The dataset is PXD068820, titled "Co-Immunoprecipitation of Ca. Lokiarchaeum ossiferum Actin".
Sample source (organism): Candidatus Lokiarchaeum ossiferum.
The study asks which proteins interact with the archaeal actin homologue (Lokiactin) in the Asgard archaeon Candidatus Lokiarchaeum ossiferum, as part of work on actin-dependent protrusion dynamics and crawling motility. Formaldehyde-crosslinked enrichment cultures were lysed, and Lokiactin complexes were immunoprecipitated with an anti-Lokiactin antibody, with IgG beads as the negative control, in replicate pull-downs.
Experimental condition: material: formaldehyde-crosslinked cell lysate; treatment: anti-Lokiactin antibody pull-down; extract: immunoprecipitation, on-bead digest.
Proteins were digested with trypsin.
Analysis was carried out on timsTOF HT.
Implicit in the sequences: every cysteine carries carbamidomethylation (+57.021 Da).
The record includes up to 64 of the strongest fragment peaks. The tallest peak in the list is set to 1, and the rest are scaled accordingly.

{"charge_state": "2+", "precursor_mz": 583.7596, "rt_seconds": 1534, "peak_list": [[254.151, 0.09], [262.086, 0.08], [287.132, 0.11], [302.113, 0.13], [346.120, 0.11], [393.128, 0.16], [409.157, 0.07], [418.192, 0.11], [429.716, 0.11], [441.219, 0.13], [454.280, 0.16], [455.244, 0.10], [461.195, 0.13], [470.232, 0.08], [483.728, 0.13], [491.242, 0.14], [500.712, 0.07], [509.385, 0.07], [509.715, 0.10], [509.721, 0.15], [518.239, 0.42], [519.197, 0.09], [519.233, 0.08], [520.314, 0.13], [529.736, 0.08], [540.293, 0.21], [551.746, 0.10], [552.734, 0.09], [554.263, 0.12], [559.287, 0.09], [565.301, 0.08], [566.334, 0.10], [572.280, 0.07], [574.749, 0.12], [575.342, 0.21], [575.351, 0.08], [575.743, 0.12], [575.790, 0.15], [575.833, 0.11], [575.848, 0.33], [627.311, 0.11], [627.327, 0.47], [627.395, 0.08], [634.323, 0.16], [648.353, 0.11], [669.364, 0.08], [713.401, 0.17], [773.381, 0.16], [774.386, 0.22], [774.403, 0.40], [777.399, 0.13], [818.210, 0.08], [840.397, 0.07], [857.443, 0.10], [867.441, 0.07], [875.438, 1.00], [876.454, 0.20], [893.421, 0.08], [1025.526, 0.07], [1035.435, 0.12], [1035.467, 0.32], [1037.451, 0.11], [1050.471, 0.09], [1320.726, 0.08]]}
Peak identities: y3 = 441.219 | y4 = 540.293 | y5 = 627.327 | y6 = 774.386 | y7 = 875.438 | y8 = 1035.467 | y8^2 = 518.239 | b3 = 393.128 | y2-17 = 287.132 | y7-18 = 857.443 | y7-17^2 = 429.716 | y8-17^2 = 509.721 | prec-18^2 = 574.749 | int. CTF = 409.157
Peptide call: MCTFSVHER - near certain, 99%
Mods: only the fixed ones; Formula: C48H75N15O15S2; Explained intensity: 38%; Cleavages seen: 6 of 8; Source protein: Ribonuclease PH (NEF87_002550, A0ABY6HS78); Observed mass: 1165.505 Da